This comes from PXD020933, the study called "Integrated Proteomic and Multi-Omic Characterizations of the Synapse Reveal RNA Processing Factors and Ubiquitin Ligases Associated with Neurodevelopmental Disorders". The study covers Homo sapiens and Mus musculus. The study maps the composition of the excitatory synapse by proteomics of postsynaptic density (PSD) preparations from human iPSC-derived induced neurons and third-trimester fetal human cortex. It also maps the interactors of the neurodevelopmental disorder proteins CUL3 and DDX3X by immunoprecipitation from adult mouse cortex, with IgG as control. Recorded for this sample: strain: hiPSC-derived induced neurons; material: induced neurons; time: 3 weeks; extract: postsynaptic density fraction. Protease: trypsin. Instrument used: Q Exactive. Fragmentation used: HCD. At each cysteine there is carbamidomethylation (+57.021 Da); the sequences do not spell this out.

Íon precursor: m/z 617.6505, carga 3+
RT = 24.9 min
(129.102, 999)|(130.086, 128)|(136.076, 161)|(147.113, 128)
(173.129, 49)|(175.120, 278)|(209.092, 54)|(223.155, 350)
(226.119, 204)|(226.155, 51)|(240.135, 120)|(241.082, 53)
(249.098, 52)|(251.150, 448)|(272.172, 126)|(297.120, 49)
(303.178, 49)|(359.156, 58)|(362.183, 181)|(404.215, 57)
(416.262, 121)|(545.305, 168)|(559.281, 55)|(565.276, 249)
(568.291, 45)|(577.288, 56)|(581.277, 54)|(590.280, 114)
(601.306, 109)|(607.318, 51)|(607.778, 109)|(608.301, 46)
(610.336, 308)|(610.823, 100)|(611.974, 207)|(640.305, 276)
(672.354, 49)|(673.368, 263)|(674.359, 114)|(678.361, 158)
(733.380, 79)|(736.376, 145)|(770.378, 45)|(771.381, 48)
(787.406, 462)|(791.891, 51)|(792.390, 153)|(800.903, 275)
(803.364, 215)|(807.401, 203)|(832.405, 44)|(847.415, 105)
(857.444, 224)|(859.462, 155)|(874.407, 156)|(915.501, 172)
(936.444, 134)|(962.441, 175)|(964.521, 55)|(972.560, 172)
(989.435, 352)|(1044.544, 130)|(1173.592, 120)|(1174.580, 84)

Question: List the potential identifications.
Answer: HLEGQLEEKNQELQR
ID confidence: 99%
Competing matches: none in contention

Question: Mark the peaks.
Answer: 175.120 (y1), 223.155 (a2), 251.150 (b2), 303.178 (y2), 362.183 (b3-H2O), 416.262 (y3), 545.305 (y4), 565.276 (b5), 581.277 (b10-NH3²⁺), 611.974 (prec-NH3³⁺), 673.368 (y5), 678.361 (b6), 736.376 (y12²⁺), 770.378 (y6-NH3), 787.406 (y6), 791.891 (y13-H2O²⁺), 792.390 (y13-NH3²⁺), 800.903 (y13²⁺), 807.401 (b7), 857.444 (y14²⁺), 915.501 (y7), 936.444 (b8), 1044.544 (y8), 1173.592 (y9)